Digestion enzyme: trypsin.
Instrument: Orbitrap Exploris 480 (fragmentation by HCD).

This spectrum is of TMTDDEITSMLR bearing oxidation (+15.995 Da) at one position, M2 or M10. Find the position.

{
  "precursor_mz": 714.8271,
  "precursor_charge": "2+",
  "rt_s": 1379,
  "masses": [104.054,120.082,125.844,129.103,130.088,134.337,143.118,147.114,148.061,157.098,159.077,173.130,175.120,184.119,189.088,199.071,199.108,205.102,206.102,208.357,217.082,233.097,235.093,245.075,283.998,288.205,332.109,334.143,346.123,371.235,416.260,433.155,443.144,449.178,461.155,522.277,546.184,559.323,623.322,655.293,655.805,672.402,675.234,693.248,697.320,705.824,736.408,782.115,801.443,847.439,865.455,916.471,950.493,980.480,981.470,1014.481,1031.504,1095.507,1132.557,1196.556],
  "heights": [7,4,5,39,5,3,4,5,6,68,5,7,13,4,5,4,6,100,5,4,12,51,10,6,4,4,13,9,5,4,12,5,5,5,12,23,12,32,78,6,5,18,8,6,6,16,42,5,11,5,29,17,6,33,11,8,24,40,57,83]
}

With the modification at M10, the peptide reads TMTDDEITSM[+15.9949]LR. b2 at 233.097, y5 at 623.322 and y10 at 1196.556: consistent with M10, not with M2.

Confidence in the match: almost certain
Assigned peaks: a2 (205.102); y10 (1196.556); y5 (623.322); y10-64 (1132.557); b2 (233.097); y6 (736.408); y9 (1095.507); y8 (980.480); y5-64 (559.323); y7 (865.455); y9-64 (1031.504); y4 (522.277); p-18^2 (705.824); y1 (175.120); internal-TDD (332.109); internal-TD (217.082); b5-18 (546.184); internal-TDDE (461.155); b3 (334.143); b6-18 (675.234); imm. M (104.054); b6 (693.248); y11-18^2 (655.293); y7-18 (847.439); internal-TS (189.088); b4 (449.178); y2 (288.205); internal-TD-18 (199.071)